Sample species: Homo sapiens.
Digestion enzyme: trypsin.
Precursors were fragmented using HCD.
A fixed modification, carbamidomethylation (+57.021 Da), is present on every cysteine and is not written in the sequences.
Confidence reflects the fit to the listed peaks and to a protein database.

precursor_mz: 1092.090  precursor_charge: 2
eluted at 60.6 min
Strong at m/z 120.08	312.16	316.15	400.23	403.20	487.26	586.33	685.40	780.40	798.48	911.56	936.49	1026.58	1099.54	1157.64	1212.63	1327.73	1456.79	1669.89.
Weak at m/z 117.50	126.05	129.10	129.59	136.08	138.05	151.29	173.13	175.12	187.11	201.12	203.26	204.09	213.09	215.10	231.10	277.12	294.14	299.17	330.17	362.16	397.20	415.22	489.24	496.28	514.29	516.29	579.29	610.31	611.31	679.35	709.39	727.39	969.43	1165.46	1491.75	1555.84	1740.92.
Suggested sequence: ETVLANVEGLMDIIVVSPQR, 99%
Intensity explained: 59%; Bond coverage: 16 of 19; Protein: Low-density lipoprotein receptor-related protein 4 (LRP4, O75096); Location: 1591-1610; Measured neutral mass: 2182.165 Da; Residues whose order the peaks leave open: E1-T2, G9-L10, P18-Q19
Fragment annotation: 173.13: int. TV-CO, 175.12: y_1, 187.11: int. VS, 201.12: int. TV, 213.09: b_2-H2O, 231.10: b_2, 299.17: int. LAN, 312.16: b_3-H2O, 330.17: b_3, 400.23: y_3, 487.26: y_4, 496.28: b_5-H2O, 514.29: b_5, 586.33: y_5, 610.31: b_6-H2O, 611.31: b_6-NH3, 685.40: y_6, 709.39: b_7-H2O, 727.39: b_7, 798.48: y_7, 911.56: y_8, 1026.58: y_9, 1157.64: y_10, 1327.73: y_12, 1456.79: y_13, 1555.84: y_14, 1669.89: y_15, 1740.92: y_16